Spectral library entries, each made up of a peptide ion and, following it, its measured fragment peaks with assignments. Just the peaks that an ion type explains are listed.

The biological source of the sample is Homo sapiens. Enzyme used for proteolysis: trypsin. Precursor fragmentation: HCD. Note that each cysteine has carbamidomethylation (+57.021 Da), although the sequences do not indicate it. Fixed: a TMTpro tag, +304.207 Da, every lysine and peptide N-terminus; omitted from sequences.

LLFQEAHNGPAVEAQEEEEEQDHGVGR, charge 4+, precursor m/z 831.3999
110.071|100 = Imm-H
120.081|19 = Imm-F
175.119|25 = y1
200.103|13 = int AQ
231.098|8 = int EE-CO
232.140|27 = y2
241.082|28 = int EE-H2O
252.110|9 = int HN
258.108|9 = int QE
259.092|18 = int EE
263.148|12 = y5++
305.215|24 = whole tag
331.208|8 = y3
388.230|45 = y4
418.300|29 = b1
525.288|96 = y5
531.383|40 = b2
572.327|17 = b7++
629.349|31 = b8++
640.314|21 = y6
657.859|45 = b9++
678.451|26 = b3
733.392|19 = b11-NH3++
741.904|78 = b11++
768.372|26 = y7
782.930|8 = b12-NH3++
783.431|12 = b12-NH3++ isotope
791.439|43 = b12++
806.511|18 = b4
847.454|9 = b13-NH3++
855.960|55 = b13++
891.478|21 = b14++
891.979|28 = b14++ isotope
897.416|33 = y8
935.552|36 = b5
1006.589|48 = b6
1026.458|30 = y9
1143.656|9 = b7
1155.500|28 = y10
1284.544|23 = y11
1413.584|17 = y12
1524.616|8 = y13-NH3
Probability: 99%

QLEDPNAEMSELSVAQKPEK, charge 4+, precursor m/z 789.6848
305.215|30 = whole tag
412.183|23 = int PNAE
451.319|46 = y1
546.359|20 = b2
555.365|37 = y4++
619.393|22 = y5++
654.910|31 = y6++
675.397|36 = b3
677.417|100 = y3
747.960|51 = y8++
1001.528|22 = b6
1072.554|16 = b7
1201.607|24 = b8
Probability: 99%

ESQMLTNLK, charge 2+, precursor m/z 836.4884
305.215|67 = whole tag
406.265|17 = a1
434.258|41 = b1
451.321|100 = y1
521.290|21 = b2
649.348|32 = b3
779.501|26 = y4
780.388|47 = b4
827.484|23 = precursor-H2O++
892.583|18 = y5
893.478|26 = b5
1108.568|25 = b7
1221.652|20 = b8
Probability: 90%